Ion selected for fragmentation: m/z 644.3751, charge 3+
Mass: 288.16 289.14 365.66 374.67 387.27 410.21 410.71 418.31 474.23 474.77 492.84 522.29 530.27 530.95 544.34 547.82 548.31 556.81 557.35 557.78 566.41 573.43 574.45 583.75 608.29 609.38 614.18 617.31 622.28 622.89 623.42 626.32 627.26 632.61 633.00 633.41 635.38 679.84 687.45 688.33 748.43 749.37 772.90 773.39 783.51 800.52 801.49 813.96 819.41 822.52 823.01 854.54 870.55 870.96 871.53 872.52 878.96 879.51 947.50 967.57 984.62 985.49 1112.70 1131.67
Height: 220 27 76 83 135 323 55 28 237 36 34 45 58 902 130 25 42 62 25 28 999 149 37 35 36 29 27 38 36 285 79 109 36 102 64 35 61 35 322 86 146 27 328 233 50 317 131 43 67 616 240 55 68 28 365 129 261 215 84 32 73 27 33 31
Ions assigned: 288.16 = y2 +LR | 387.27 = y3 +V | 573.43 = y4 +W | 687.45 = y5 +N | 800.52 = y6 +L | 871.53 = y7 +A | 984.62 = y8 +L | 492.84 = y8++ | 1112.70 = y9 +Q | 556.81 = y9++ | 548.31 = b2 +[TMTpro]-DQ | 635.38 = b3 +S | 748.43 = b4 +L | 819.41 = b5 +A | 410.21 = b5++ | 947.50 = b6 +Q | 474.23 = b6++ | 530.95 = b7++ +L | 1131.67 = b8 +A | 566.41 = b8++ | 622.89 = b9++ +L | 772.90 = b11++ +NW | 822.52 = b12++ +V | 878.96 = b13++ +L | 783.51 = y6-NH3 | 854.54 = y7-NH3 | 967.57 = y8-NH3 | 530.27 = b2-H2O | 617.31 = b3-H2O | 574.45 = y4 isotope | 688.33 = y5 isotope | 749.37 = b4 isotope | 872.52 = y7 isotope | 985.49 = y8 isotope
Match: [TMTpro]-DQSLAQLALNWVLR
Probability correct: 0.99
Mass error: +3.8 ppm
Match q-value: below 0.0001
Protein match: Putative ion channel subunit (KY5_5152c, A0A291QED4)
Species: Streptomyces formicae
Residues the ladder does not order: D1-Q2

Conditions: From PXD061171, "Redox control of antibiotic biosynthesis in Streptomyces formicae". The biological source of the sample is Streptomyces formicae. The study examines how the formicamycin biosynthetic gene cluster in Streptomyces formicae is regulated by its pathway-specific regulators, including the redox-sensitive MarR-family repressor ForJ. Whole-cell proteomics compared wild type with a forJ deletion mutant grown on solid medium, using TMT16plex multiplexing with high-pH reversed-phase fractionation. Sample details: material: whole-cell biomass; medium: SFM agar; time: 5 days growth. The peptides come from proteins digested with trypsin. The mass spectrometer used was Orbitrap Eclipse, with CID as the fragmentation method. MS2 resolution: low (0.5 m/z tolerance).